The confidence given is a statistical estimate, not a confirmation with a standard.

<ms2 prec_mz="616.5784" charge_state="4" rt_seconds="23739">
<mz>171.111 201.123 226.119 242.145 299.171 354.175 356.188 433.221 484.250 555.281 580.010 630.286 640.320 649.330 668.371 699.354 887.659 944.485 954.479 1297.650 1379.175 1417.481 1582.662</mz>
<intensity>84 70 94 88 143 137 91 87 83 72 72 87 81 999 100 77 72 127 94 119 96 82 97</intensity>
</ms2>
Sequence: AVLNAIEDGALVPGAGAFEIAAHEK
Match confidence: very likely, 90%
Also possible: none
Modifications: none | Calculated monoisotopic mass: 2462.2805 Da | Precursor mass error: +1.6 ppm | Share of listed intensity explained: 73% | Cleavages seen: 7 of 24 | Protein match: T-complex protein 1 subunit zeta (TRIADDRAFT_38421, B3SAN6) | Precursor neutral mass: 2462.284 Da | Residues whose order the peaks leave open: A1-V2, L3-A10, L11-V12, P13-A17, F18-E19, A22-K25
Ions assigned: y_13++ 649.330 | internal LNA 299.171 | internal PGAGA 354.175 | y_8+ 944.485 | y_13+ 1297.650 | y_6+ 668.371 | b_10+ 954.479 | internal PGA 226.119 | y_13+++ 433.221 | b_2+ 171.111 | y_4+ 484.250 | y_13-H2O++ 640.320 | y_5+ 555.281

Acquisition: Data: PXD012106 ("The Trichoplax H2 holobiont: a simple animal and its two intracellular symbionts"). The sample derives from Trichoplax sp. H2. The digest was prepared with trypsin. The spectra come from Q Exactive, and fragmentation was by HCD.